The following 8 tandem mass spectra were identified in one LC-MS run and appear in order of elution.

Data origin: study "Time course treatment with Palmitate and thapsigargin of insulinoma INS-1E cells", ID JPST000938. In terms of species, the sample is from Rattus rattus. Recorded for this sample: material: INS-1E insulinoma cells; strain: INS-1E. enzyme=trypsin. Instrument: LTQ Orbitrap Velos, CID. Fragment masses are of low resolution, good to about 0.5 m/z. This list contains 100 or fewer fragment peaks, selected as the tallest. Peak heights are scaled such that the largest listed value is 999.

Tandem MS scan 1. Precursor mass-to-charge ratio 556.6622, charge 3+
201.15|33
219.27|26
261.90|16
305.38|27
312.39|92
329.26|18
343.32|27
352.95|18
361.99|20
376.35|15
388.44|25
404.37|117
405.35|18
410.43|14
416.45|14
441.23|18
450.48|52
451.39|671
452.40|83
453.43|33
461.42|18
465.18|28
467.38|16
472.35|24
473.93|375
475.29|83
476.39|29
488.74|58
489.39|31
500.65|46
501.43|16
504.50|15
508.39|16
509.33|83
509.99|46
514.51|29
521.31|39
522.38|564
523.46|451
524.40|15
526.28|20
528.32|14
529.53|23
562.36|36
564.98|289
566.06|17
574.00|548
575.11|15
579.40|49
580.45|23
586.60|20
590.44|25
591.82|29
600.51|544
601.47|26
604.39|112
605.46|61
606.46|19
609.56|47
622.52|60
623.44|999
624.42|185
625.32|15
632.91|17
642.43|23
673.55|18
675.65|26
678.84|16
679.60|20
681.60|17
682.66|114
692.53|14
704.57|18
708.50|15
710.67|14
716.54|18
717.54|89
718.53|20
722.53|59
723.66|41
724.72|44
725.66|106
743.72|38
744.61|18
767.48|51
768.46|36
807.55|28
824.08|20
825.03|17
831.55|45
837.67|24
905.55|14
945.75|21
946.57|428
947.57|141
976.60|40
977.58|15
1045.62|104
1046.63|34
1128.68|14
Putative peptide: [iTRAQ8plex]-VAELNDVTAK[iTRAQ8plex]
Chance of being right: 99%
Formula: C59[13C]14H126N18[15N]2O23; Monoisotopic mass: 1666.9715 Da; Mass error: -4.0 ppm; Bonds covered: 9 of 9; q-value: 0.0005
Ion assignments: y1 at 451.39; y2 at 522.38; y3 at 623.44; y3²⁺ at 312.39; y4 at 722.53; y5 at 837.67; b1 at 404.37; b2 at 475.29; b3 at 604.39; b4 at 717.54; b5 at 831.55; b6 at 946.57; b6²⁺ at 473.93; b7 at 1045.62; b8²⁺ at 574.00; b9²⁺ at 609.56; b8-H2O²⁺ at 564.98; b9-H2O²⁺ at 600.51; b1 iso1 at 405.35; y1 iso1 at 452.40; y3 iso1 at 624.42; b4 iso1 at 718.53; b6 iso1 at 947.57

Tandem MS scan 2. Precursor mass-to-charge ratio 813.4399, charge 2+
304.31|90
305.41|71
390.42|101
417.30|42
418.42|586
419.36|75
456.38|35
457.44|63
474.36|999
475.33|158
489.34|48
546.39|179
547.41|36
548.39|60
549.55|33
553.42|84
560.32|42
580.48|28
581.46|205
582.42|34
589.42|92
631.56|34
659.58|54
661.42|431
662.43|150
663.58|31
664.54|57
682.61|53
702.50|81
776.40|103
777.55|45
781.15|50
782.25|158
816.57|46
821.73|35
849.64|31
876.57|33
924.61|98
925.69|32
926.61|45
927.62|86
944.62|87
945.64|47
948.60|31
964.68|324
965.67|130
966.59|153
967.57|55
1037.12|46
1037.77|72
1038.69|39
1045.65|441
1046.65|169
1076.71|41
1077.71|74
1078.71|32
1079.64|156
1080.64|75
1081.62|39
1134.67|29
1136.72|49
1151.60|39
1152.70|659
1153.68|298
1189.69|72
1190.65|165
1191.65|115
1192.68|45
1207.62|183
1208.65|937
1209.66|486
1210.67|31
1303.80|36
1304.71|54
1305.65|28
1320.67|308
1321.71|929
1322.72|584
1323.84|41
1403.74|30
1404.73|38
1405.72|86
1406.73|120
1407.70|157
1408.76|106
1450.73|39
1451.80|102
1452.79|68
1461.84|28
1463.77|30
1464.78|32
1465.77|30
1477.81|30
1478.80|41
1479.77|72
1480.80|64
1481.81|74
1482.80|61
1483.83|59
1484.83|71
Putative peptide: [iTRAQ8plex]-LYTQNIDGLER
Chance of being right: 99%
Formula: C64[13C]7H116N19[15N]O23; Monoisotopic mass: 1624.8727 Da; Mass error: -4.6 ppm; Bonds covered: 10 of 10; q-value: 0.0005; Protein match: Sirtuin 3 (Sirt3, A0A8I5XWT5)
Ion assignments: y2 at 304.31; y3 at 417.30; y4 at 474.36; y5 at 589.42; y6 at 702.50; y7 at 816.57; y8 at 944.62; y9 at 1045.65; y10 at 1208.65; b1 at 418.42; b2 at 581.46; b3 at 682.61; b5 at 924.61; b6 at 1037.77; b7 at 1152.70; b10 at 1451.80; y4-H2O at 456.38; y8-H2O at 926.61; y8-NH3 at 927.62; y10-H2O at 1190.65; b3-H2O at 664.54; b7-H2O at 1134.67; b9-H2O at 1304.71; a1 at 390.42; a2 at 553.42; b1 iso1 at 419.36; y4 iso1 at 475.33; b2 iso1 at 582.42; b5 iso1 at 925.69; y8 iso1 at 945.64; b6 iso1 at 1038.69; y9 iso1 at 1046.65; b7 iso1 at 1153.68; b9-H2O iso1 at 1305.65; b10 iso1 at 1452.79

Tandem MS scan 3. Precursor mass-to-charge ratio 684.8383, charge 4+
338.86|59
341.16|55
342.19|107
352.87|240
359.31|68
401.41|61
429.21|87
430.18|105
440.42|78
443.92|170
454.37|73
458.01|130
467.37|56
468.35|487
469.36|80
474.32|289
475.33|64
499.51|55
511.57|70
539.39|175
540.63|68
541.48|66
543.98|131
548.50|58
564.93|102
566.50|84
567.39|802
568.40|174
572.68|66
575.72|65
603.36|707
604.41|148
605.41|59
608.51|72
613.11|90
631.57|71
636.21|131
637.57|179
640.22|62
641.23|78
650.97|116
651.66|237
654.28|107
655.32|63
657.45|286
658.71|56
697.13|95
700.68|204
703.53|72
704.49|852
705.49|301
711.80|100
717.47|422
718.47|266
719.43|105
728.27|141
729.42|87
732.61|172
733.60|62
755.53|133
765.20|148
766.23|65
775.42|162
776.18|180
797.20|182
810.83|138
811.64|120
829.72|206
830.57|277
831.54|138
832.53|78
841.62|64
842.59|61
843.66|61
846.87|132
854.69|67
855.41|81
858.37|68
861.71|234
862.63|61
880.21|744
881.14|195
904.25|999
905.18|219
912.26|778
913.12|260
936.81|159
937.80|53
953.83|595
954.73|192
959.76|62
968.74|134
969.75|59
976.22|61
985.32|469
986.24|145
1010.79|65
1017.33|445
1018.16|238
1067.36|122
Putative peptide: [iTRAQ8plex]-YVHPLTEEAIEEM[Oxidation]ERDGLER
Chance of being right: 99%
Formula: C110[13C]7H186N31[15N]O41S; Monoisotopic mass: 2735.3379 Da; Mass error: -5.0 ppm; Bonds covered: 10 of 19; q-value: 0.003
Ion assignments: y4 at 474.32; y11²⁺ at 697.13; y12²⁺ at 732.61; y13²⁺ at 797.20; y14²⁺ at 861.71; y15²⁺ at 912.26; y16²⁺ at 968.74; y17²⁺ at 1017.33; b1 at 468.35; b2 at 567.39; b3 at 704.49; b3²⁺ at 352.87; b5²⁺ at 458.01; b8²⁺ at 637.57; a1 at 440.42; a2 at 539.39; b1 iso1 at 469.36; y4 iso1 at 475.33; b2 iso1 at 568.40; b3 iso1 at 705.49

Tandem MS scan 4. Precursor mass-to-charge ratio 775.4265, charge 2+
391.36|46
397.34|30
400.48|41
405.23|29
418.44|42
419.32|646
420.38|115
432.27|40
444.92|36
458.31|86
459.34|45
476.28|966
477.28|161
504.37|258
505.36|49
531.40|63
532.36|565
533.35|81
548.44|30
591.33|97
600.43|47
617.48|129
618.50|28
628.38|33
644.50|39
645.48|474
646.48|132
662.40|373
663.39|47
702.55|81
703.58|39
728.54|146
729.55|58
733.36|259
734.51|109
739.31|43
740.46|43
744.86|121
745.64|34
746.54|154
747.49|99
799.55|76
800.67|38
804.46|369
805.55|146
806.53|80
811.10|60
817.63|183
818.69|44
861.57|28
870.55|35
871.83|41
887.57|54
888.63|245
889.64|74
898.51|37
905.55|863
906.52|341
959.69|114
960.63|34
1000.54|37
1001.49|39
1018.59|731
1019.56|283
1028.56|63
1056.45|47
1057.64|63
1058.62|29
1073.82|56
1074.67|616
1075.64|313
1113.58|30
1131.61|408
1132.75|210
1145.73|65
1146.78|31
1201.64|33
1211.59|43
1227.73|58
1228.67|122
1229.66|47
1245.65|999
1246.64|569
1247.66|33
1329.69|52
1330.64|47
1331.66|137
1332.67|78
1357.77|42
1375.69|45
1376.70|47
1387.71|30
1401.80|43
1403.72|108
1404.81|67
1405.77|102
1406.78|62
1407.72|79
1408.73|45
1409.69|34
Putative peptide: [iTRAQ8plex]-NLLTAAADATER
Chance of being right: 99%
Formula: C58[13C]7H112N19[15N]O23; Monoisotopic mass: 1548.8414 Da; Mass error: -1.9 ppm; Bonds covered: 9 of 11; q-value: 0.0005; Protein match: ATP-binding cassette sub-family D member 1 (Abcd1, D3ZHR2)
Ion assignments: y3 at 405.23; y4 at 476.28; y5 at 591.33; y6 at 662.40; y7 at 733.36; y8 at 804.46; y9 at 905.55; y10 at 1018.59; y11 at 1131.61; b1 at 419.32; b2 at 532.36; b3 at 645.48; b4 at 746.54; b5 at 817.63; b6 at 888.63; b7 at 959.69; b8 at 1074.67; b9 at 1145.73; y4-H2O at 458.31; y9-H2O at 887.57; y10-H2O at 1000.54; y11-H2O at 1113.58; b3-NH3 at 628.38; b4-H2O at 728.54; b5-H2O at 799.55; b6-H2O at 870.55; b8-NH3 at 1057.64; b10-H2O at 1228.67; b11-H2O at 1357.77; a1 at 391.36; a2 at 504.37; a3 at 617.48; b1 iso1 at 420.38; y4 iso1 at 477.28; b2 iso1 at 533.35; b3 iso1 at 646.48; y6 iso1 at 663.39; y7 iso1 at 734.51; y8 iso1 at 805.55; b5 iso1 at 818.69; b6 iso1 at 889.64; y9 iso1 at 906.52; b7 iso1 at 960.63; y10 iso1 at 1019.56; b8-NH3 iso1 at 1058.62; b8 iso1 at 1075.64; y11 iso1 at 1132.75; b9 iso1 at 1146.78

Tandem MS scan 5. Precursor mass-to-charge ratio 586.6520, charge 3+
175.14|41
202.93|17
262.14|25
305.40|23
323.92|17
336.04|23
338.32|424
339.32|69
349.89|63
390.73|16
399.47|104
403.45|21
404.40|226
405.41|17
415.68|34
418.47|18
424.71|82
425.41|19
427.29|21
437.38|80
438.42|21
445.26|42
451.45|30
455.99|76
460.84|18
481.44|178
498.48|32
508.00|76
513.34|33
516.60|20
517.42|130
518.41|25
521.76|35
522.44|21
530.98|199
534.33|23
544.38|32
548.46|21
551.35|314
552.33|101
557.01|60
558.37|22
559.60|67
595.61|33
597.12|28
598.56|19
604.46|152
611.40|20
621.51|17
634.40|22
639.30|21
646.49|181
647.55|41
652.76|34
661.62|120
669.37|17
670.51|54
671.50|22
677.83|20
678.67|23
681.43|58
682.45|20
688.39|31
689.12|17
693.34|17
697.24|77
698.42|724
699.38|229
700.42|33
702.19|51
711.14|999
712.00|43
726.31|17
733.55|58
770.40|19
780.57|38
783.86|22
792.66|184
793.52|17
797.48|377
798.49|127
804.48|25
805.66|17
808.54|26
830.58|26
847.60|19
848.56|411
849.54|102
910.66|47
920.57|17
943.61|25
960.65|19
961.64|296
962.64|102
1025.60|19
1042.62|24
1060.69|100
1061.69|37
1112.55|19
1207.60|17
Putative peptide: [iTRAQ8plex]-VLESDLVM[Oxidation]NVYR
Chance of being right: 99%
Formula: C70[13C]7H128N19[15N]O24S; Monoisotopic mass: 1756.9336 Da; Mass error: +0.3 ppm; Bonds covered: 11 of 11; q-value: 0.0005; Protein match: Fatty acid synthase (Fasn, P12785)
Ion assignments: y1 at 175.14; y2 at 338.32; y3 at 437.38; y4 at 551.35; y5 at 698.42; y6 at 797.48; y6²⁺ at 399.47; y7 at 910.66; y7²⁺ at 455.99; y8 at 1025.60; y8²⁺ at 513.34; y9²⁺ at 557.01; y11²⁺ at 677.83; b1 at 404.40; b2 at 517.42; b3 at 646.49; b4 at 733.55; b5 at 848.56; b6 at 961.64; b6²⁺ at 481.44; b7 at 1060.69; b7²⁺ at 530.98; b8²⁺ at 604.46; b9²⁺ at 661.62; b10²⁺ at 711.14; b11²⁺ at 792.66; y4-NH3 at 534.33; y5-NH3 at 681.43; b5-H2O at 830.58; b6-H2O at 943.61; b1 iso1 at 405.41; y3 iso1 at 438.42; b2 iso1 at 518.41; y4 iso1 at 552.33; b3 iso1 at 647.55; y5-NH3 iso1 at 682.45; y5 iso1 at 699.38; y6 iso1 at 798.49; b5 iso1 at 849.54; b6 iso1 at 962.64; b7 iso1 at 1061.69

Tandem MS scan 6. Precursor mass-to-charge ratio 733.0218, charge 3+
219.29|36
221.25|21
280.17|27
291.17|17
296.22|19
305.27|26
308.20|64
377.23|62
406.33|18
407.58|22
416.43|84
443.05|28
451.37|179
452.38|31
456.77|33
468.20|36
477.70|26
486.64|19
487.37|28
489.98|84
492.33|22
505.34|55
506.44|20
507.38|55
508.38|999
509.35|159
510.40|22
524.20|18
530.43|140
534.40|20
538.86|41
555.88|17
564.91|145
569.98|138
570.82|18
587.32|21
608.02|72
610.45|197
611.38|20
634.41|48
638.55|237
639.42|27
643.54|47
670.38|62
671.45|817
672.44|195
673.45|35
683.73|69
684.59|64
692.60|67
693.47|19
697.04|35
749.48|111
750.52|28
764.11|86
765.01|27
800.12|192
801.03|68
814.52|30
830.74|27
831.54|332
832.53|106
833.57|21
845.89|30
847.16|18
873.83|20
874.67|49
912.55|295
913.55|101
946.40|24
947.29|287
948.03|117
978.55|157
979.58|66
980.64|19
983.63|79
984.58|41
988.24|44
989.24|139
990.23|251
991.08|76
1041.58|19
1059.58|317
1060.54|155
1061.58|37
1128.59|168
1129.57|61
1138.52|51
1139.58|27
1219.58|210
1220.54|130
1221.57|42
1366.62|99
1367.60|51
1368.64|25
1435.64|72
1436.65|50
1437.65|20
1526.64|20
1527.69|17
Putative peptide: [iTRAQ8plex]-TVEDYFC[Carbamidomethyl]FC[Carbamidomethyl]YGK[iTRAQ8plex]
Chance of being right: 99%
Formula: C86[13C]14H145N21[15N]2O28S2; Monoisotopic mass: 2196.0481 Da; Mass error: -2.1 ppm; Bonds covered: 11 of 11; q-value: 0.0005; Protein match: General transcription factor II-I (Gtf2i, Q5U2Y1)
Ion assignments: y1 at 451.37; y2 at 508.38; y3 at 671.45; y4 at 831.54; y4²⁺ at 416.43; y5 at 978.55; y5²⁺ at 489.98; y6 at 1138.52; y6²⁺ at 569.98; y7²⁺ at 643.54; b1 at 406.33; b2 at 505.34; b3 at 634.41; b4 at 749.48; b5 at 912.55; b6 at 1059.58; b6²⁺ at 530.43; b7 at 1219.58; b7²⁺ at 610.45; b8 at 1366.62; b9 at 1526.64; b9²⁺ at 764.11; b2-H2O at 487.37; y1 iso1 at 452.38; b2 iso1 at 506.44; y2 iso1 at 509.35; y3 iso1 at 672.44; b4 iso1 at 750.52; y4 iso1 at 832.53; b5 iso1 at 913.55; y5 iso1 at 979.58; b6 iso1 at 1060.54; y6 iso1 at 1139.58; b7 iso1 at 1220.54; b8 iso1 at 1367.60; b9 iso1 at 1527.69

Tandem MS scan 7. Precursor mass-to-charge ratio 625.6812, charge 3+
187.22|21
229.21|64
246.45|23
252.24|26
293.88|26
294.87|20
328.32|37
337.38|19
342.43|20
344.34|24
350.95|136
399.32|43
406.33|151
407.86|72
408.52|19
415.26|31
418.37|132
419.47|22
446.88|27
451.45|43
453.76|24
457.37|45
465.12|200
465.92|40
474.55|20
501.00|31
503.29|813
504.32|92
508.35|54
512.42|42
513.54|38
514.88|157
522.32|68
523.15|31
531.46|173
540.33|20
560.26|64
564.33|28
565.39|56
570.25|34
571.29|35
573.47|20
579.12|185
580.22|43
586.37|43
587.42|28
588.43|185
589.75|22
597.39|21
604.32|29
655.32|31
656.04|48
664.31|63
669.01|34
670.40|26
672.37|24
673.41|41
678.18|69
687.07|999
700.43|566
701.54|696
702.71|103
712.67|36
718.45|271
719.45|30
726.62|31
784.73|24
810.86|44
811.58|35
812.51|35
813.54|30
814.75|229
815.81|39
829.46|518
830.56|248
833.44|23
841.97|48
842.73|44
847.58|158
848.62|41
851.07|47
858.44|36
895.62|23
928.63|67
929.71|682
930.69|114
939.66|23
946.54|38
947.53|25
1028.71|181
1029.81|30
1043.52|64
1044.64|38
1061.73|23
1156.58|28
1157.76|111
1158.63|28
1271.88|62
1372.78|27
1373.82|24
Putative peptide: [iTRAQ8plex]-LLGILDVENTPC[Carbamidomethyl]AR
Chance of being right: 99%
Formula: C74[13C]7H139N22[15N]O25S; Monoisotopic mass: 1874.0238 Da; Mass error: -1.1 ppm; Bonds covered: 11 of 13; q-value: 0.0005; Protein match: Cytochrome c oxidase assembly protein COX20, mitochondrial (Cox20, A0ABK0KZQ7)
Ion assignments: y3 at 406.33; y4 at 503.29; y5 at 604.32; y6 at 718.45; y7 at 847.58; y8 at 946.54; b1 at 418.37; b3 at 588.43; b4 at 701.54; b5 at 814.75; b6 at 929.71; b7 at 1028.71; b7²⁺ at 514.88; b8 at 1157.76; b9 at 1271.88; b10 at 1372.78; b10²⁺ at 687.07; b13²⁺ at 851.07; y2-NH3 at 229.21; y5-H2O at 586.37; y6-H2O at 700.43; y7-H2O at 829.46; b2 or y9²⁺ at 531.46; b1 iso1 at 419.47; y4 iso1 at 504.32; b4 iso1 at 702.71; y6 iso1 at 719.45; b5 iso1 at 815.81; y7-H2O iso1 at 830.56; y7 iso1 at 848.62; b6 iso1 at 930.69; y8 iso1 at 947.53; b7 iso1 at 1029.81; b8 iso1 at 1158.63; b10 iso1 at 1373.82

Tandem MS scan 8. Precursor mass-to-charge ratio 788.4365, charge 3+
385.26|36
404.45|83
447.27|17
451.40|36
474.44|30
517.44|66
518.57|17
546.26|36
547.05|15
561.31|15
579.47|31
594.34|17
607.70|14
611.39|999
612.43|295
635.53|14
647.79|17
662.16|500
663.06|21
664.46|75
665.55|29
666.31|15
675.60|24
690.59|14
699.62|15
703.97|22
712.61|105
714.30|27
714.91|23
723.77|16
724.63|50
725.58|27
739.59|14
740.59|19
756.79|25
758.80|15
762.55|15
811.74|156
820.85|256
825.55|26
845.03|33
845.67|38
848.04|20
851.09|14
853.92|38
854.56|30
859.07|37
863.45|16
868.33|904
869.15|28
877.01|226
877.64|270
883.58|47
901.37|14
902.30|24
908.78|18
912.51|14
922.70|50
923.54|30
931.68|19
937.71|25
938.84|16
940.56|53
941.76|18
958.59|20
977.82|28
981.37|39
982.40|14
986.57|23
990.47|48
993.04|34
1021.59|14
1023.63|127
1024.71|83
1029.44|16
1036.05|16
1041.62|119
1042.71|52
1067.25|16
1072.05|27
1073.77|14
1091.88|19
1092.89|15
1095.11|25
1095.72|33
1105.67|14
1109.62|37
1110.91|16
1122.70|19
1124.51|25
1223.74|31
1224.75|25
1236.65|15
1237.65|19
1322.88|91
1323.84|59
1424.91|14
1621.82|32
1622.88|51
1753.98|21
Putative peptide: [iTRAQ8plex]-VLFIC[Carbamidomethyl]TANVTDTIPEPLR
Chance of being right: 99%
Formula: C99[13C]7H175N26[15N]O31S; Monoisotopic mass: 2362.2873 Da; Mass error: +0.1 ppm; Bonds covered: 13 of 17; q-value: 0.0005; Protein match: Lon protease homolog, mitochondrial (Lonp1, Q924S5)
Ion assignments: y3 at 385.26; y5 at 611.39; y6 at 724.63; y7 at 825.55; y8 at 940.56; y9 at 1041.62; b1 at 404.45; b2 at 517.44; b3 at 664.46; b5 at 937.71; b7 at 1109.62; b8 at 1223.74; b9 at 1322.88; b9²⁺ at 662.16; b10²⁺ at 712.61; b12²⁺ at 820.85; b13²⁺ at 877.01; b17²⁺ at 1095.11; y9-H2O at 1023.63; b12-NH3 at 1622.88; b12-H2O²⁺ at 811.74; b13-H2O²⁺ at 868.33; b2 iso1 at 518.57; y5 iso1 at 612.43; b3 iso1 at 665.55; y6 iso1 at 725.58; b5 iso1 at 938.84; y8 iso1 at 941.76; y9-H2O iso1 at 1024.71; y9 iso1 at 1042.71; b8 iso1 at 1224.75; b9 iso1 at 1323.84